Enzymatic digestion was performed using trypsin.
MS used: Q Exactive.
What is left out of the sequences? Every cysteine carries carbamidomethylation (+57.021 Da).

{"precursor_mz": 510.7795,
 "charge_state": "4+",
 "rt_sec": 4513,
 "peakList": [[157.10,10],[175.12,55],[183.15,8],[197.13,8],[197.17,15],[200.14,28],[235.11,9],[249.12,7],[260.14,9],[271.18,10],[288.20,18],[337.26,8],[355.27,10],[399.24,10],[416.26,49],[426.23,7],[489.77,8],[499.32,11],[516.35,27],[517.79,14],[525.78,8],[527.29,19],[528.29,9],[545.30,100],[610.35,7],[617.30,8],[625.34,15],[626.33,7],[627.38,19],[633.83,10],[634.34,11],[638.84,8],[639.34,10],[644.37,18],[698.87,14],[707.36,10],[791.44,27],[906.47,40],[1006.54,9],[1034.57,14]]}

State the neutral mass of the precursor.
Multiplying (m/z − 1.00728) by 4 gives a neutral mass of 2039.089 Da.

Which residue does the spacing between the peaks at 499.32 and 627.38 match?
The gap is 128.06, which matches glutamine (Q), residue mass 128.06.

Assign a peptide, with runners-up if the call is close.
KLLSGQFTMKDFVEQIR [near certain]

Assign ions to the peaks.
175.12: y1 | 249.12: internal FT | 260.14: internal MK | 271.18: y2-NH3 | 288.20: y2 | 337.26: b3-H2O | 355.27: b3 | 399.24: y3-NH3 | 416.26: y3 | 499.32: b5 | 517.79: y8++ | 527.29: y4-H2O | 545.30: y4 | 610.35: b6-NH3 | 625.34: b11++ | 627.38: b6 | 633.83: y10++ | 634.34: y10++ isotope | 644.37: y5 | 698.87: b12++ | 707.36: y11++ | 791.44: y6 | 906.47: y7 | 1006.54: b9 | 1034.57: y8

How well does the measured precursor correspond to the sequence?
The computed m/z is 510.7791; the error is therefore +0.7 ppm.